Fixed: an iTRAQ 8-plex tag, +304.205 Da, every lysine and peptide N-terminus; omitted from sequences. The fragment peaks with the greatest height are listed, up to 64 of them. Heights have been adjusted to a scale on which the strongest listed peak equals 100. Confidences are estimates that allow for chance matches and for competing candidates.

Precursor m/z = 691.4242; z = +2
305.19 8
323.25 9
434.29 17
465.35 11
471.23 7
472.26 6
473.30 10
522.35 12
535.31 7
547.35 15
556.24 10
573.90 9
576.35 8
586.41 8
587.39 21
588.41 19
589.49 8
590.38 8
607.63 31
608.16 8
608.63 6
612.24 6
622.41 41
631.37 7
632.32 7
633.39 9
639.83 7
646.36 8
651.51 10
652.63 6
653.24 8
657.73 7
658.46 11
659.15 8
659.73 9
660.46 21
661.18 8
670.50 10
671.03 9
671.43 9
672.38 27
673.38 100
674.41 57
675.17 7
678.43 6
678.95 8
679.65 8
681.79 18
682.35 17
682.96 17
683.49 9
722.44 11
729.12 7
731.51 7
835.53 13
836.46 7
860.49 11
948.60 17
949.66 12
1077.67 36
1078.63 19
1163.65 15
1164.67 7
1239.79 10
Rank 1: EILAEAK [fairly confident]
Calculated monoisotopic mass: 1380.8438 Da
Explained intensity: 20%
Backbone bonds with an ion: 5 of 6
Precursor neutral mass: 1380.834 Da
Order not shown by the fragments: A6-K7
Ion assignments: b1 at 434.29, y2 at 522.35, b2 at 547.35, y3-H2O at 633.39, y3 at 651.51, b3 at 660.46, parent-H2O²⁺ at 682.35, y4 at 722.44, b4 at 731.51, y5 at 835.53, y5 isotope at 836.46, b5 at 860.49, y6 at 948.60, y6 isotope at 949.66

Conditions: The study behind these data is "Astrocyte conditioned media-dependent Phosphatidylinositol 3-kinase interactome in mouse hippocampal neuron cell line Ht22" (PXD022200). Sample: Mus musculus. Conditions of this sample: strain: Ht22; material: cells; extract: PI3K p85 immunoprecipitate; mixed channels: astrocyte conditioned media x3, cell-free media x3, blocking-peptide negative control. Digestion of the proteins employed trypsin. Instrument: Orbitrap Fusion; fragmentation: CID. Fragment masses are of low resolution, good to about 0.5 m/z.